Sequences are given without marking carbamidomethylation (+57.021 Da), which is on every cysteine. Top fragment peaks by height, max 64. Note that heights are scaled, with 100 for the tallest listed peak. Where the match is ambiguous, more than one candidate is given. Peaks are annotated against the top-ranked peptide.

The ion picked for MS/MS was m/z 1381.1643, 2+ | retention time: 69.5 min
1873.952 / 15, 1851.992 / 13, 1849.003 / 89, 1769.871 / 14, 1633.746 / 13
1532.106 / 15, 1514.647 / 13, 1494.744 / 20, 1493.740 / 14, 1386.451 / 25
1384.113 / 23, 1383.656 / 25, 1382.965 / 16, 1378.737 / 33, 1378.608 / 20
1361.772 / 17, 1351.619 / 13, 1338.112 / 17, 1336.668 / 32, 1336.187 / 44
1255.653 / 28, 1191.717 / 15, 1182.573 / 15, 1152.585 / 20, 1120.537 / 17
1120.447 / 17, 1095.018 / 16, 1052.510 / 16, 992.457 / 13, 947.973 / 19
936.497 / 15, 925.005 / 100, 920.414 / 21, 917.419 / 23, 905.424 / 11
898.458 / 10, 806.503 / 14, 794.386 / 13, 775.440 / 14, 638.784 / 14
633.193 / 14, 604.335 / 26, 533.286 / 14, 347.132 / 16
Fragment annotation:
* 1378.737 = y14
* 604.335 = y6
* 1494.744 = y15 isotope
* 1493.740 = y15
* 533.286 = y5
* 1769.871 = y17
* 992.457 = b10
Proposed peptide: SFLSADANSVEFDPSGSYLGIAASDIK
ID confidence: 0.60
Measured neutral mass: 2760.314 Da

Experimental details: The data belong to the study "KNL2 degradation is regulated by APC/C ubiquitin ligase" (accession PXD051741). The sample material stems from Arabidopsis thaliana. GS-tagged KNL2 was affinity-purified on IgG magnetic beads from PSB-D cell extracts, separated by SDS-PAGE, and the gel lanes were sliced and digested in-gel with trypsin. Peptides were run on a C18 nanoLC coupled to a maXis plus UHR-QTOF with DDA and CID. Conditions of this sample: extract: IgG bead affinity purification, in-gel tryptic digest. Protease used: trypsin. The instrument used was maXis.